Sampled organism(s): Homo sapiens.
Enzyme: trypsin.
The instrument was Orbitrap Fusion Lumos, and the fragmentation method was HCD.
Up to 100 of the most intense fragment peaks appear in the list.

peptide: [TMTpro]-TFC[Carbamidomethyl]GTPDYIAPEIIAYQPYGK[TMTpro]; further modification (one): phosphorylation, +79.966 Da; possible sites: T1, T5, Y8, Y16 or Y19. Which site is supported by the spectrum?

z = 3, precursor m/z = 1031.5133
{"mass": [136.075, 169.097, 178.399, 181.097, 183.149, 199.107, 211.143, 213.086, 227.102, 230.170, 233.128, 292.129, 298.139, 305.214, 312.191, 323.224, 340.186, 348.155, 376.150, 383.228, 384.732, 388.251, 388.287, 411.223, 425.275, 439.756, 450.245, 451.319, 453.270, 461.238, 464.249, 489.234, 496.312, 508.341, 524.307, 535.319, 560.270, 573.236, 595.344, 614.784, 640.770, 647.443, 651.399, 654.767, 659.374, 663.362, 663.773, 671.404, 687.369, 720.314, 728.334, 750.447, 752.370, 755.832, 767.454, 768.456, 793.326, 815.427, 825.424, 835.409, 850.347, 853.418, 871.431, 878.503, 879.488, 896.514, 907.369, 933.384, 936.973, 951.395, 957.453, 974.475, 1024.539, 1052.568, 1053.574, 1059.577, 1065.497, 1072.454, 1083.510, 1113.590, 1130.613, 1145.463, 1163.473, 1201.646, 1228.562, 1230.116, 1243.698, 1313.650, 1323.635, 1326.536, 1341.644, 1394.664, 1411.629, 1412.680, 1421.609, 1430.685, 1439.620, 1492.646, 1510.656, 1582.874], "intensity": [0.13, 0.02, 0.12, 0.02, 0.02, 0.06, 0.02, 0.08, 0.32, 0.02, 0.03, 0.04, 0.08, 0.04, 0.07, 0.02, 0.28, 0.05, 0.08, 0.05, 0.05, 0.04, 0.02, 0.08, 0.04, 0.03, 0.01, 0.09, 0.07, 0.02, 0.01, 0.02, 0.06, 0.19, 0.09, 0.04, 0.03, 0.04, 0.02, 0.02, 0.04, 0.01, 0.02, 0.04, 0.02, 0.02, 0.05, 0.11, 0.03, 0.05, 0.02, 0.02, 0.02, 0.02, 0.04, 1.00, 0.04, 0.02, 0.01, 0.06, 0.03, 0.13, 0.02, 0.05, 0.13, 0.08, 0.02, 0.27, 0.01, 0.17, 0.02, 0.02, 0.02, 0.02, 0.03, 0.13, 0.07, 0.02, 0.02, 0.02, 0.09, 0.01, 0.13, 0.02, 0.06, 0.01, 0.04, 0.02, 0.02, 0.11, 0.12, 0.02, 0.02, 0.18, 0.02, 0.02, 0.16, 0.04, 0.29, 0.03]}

So it is T1: [TMTpro]-T[Phospho]FC[Carbamidomethyl]GTPDYIAPEIIAYQPYGK[TMTpro]. T1 fits b3 at 793.326 and b4 at 850.347; the alternative, T5, fails to. Agreement with b3 at 793.326, b5 at 951.395 and b7 at 1163.473 is found for T1 but not for Y8. The assignment to T1 agrees with b5 at 951.395, b9 at 1439.620 and b10 at 1510.656, while the assignment to Y16 does not.

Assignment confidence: 0.99
Fragment matches: imm Y at 136.08, int AP at 169.10, int TP-H2O at 181.10, int TP at 199.11, int PD at 213.09, int PE at 227.10, int YQ at 292.13, int APE at 298.14, cleaved tag at 305.21, int PEI at 340.19, int PDY at 376.15, y4++ at 384.73, int IAPE at 411.22, y1 at 451.32, int PEII at 453.27, int PDYI at 489.23, y2 at 508.34, int PEIIA at 524.31, b2-H3PO4 at 535.32, int PDYIA at 560.27, y3 at 671.40, int PEIIAY at 687.37, y4-H2O at 750.45, b4-H3PO4 at 752.37, y4 at 768.46, b3 at 793.33, b4 at 850.35, b5-H3PO4 at 853.42, y5-NH3 at 879.49, y5 at 896.51, b5-H2O at 933.38, b5 at 951.40, y6 at 1059.58, b7-H3PO4 at 1065.50, y7-NH3 at 1113.59, y7 at 1130.61, b7-H2O at 1145.46, b7 at 1163.47, b8-H3PO4 at 1228.56, y8 at 1243.70, b8 at 1326.54, b9-H3PO4 at 1341.64, a9 at 1411.63, b10-H3PO4 at 1412.68, b9-H2O at 1421.61, b9 at 1439.62, b10-H2O at 1492.65, b10 at 1510.66, y11 at 1582.87